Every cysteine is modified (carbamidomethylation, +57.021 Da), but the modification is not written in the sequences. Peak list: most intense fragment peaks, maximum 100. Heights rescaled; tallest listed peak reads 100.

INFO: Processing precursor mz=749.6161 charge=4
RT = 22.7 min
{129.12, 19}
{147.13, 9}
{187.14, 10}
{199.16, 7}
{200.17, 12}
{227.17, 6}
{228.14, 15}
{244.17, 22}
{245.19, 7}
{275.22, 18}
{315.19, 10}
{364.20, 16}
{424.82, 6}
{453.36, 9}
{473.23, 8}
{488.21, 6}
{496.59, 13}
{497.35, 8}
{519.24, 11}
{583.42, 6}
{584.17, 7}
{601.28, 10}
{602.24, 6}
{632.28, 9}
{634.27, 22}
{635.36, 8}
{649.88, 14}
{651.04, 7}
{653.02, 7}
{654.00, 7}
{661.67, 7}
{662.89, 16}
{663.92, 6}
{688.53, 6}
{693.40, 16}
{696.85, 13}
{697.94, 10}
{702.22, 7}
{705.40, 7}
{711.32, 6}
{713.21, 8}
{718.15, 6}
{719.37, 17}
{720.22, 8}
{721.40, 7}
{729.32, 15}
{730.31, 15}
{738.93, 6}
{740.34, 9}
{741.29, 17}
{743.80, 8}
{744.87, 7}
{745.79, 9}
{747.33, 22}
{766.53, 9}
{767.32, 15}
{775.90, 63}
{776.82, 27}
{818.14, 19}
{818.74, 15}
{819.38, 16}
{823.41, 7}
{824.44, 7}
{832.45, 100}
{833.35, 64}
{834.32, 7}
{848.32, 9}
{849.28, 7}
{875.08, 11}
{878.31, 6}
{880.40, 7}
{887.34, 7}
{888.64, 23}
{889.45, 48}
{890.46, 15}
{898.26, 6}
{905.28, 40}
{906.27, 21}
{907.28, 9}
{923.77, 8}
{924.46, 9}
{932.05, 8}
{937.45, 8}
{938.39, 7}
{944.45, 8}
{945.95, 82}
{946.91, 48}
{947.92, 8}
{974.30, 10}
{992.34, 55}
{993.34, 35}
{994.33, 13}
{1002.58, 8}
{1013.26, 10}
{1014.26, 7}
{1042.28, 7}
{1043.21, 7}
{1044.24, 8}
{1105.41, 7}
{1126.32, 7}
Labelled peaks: y1 (147.13), a2 (199.16), b2 (227.17), y2 (275.22), b3 (364.20), y7(2+) (424.82), y8(2+) (453.36), y4 (519.24), b10(2+) (632.28), y5 (634.27), b11(2+) (696.85), y6-H2O (729.32), y6 (747.33), b6 (767.32), b13(2+) (775.90), b14(2+) (832.45), y7 (848.32), b7 (898.26), y8 (905.28), y8+i (906.27), b16(2+) (945.95), y9 or y18(2+) (992.34), b17(2+) (1002.58), b8 (1013.26), b8+i (1014.26)
Interpretation: ILHCENMDLHETGLINISGTIDEDKK
Estimated confidence: almost certain, 99%
PTMs: only the fixed ones; Elemental formula: C126H207N35O45S2; Theoretical neutral mass: 2994.4427 Da; Precursor mass error: -2.5 ppm; Matched intensity: 39%; Bond coverage: 18 of 25; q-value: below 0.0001; From protein: Integrator complex subunit 3 (IntS3, Q7PLS8); Precursor neutral mass: 2994.435 Da; Stretches of unproven order: C4-N6, L9-H10, T12-G13, I15-N16, E23-D24

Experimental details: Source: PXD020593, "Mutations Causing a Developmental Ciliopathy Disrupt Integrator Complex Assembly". Organisms in this study: Drosophila melanogaster and Homo sapiens. Sample conditions: strain: S2. The protein sample was treated with trypsin for digestion. The experiment used Orbitrap Fusion as its mass spectrometer. Expect fragment mass errors of up to 0.5 m/z.